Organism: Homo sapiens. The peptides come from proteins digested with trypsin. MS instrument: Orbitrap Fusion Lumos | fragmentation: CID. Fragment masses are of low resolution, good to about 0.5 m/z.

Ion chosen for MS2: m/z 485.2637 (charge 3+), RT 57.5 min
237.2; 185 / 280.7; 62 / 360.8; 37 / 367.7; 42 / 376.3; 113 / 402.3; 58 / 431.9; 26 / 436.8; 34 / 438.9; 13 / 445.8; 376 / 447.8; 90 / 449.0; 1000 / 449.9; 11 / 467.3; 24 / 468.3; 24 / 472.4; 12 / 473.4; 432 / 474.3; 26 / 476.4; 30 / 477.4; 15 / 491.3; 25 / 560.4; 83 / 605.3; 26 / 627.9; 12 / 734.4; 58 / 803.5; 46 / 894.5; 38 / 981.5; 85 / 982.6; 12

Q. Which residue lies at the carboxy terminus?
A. K (lysine).

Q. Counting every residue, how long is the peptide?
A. 8 residues long.

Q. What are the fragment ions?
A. {"y1 +K(tmt)": 376.3, "y2 +P": 473.4, "y2++": 237.2, "y3 +S": 560.4, "y3++": 280.7, "y4++ +C(cam)": 360.8, "b2 +(tmt)-VF": 476.4, "b3 +E": 605.3, "b4 +E": 734.4, "b4++": 367.7, "b5 +C(cam)": 894.5, "b5++": 447.8, "b6 +S": 981.5, "b6++": 491.3, "y2 13C": 474.3, "b6 13C": 982.6}

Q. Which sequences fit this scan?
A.
  (tmt)-VFEEC(cam)SPK(tmt) | 0.99

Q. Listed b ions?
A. b2, b3, b4, b5 and b6.

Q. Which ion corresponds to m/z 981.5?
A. m/z: 981.5 | Ion: b6 | Description: the first 6 residues (VFEECS), charge 1+